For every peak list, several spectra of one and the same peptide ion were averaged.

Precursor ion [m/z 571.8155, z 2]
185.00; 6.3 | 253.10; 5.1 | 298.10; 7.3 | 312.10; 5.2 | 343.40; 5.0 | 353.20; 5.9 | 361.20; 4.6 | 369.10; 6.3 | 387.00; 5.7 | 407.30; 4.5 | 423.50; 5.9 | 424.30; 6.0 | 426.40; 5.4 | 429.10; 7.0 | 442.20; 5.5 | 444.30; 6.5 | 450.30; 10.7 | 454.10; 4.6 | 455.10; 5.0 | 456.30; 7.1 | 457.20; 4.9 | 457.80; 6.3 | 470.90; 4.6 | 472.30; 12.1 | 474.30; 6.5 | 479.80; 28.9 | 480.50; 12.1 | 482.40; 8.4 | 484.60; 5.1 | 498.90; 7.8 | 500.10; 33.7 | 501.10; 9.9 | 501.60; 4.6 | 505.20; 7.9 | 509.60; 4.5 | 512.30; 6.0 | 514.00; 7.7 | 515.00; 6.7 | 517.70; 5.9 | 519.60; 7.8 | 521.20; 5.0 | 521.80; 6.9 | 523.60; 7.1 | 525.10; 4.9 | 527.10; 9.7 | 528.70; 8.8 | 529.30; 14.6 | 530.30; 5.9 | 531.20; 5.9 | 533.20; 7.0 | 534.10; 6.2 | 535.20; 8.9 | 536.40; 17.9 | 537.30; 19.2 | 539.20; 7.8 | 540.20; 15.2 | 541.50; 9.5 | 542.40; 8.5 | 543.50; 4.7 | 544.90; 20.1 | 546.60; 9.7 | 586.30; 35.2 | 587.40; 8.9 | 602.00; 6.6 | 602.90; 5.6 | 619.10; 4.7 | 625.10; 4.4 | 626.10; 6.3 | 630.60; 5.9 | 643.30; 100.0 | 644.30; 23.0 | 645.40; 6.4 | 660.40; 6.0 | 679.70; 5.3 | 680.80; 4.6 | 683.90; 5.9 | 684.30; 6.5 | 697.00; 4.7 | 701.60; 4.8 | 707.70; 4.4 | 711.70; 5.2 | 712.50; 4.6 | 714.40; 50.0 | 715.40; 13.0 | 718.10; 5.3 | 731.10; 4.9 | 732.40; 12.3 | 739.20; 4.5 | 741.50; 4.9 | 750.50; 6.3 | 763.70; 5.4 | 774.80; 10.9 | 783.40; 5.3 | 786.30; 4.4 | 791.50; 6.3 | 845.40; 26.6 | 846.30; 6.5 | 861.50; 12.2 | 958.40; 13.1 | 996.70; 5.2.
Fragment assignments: 586.30: y6 | 643.30: y7 +G | 714.40: y8 +A | 845.40: y9 +M | 958.40: y10 +L | 479.80: y10++ | 536.40: y11++ +I | 298.10: b3 +AIL | 500.10: b5 +MA | 482.40: b5-H2O | 472.30: a5 | 529.30: a6 | 501.10: b5 13C | 587.40: y6 13C | 644.30: y7 13C | 715.40: y8 13C | 846.30: y9 13C
Candidates, best first:
1. AILMAGPPSTGK (prob. 99%)
Formula: C50H87N13O15S
Theoretical neutral mass: 1141.6165 Da
Matched intensity: 42%
Protein: RuvB-like helicase 2 (rvb2, O94692)
Residues: 67-78
Protein's organism: Schizosaccharomyces pombe

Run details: Organism: Schizosaccharomyces pombe. The method of fragmentation was CID. Fragment masses are of low resolution, good to about 0.5 m/z.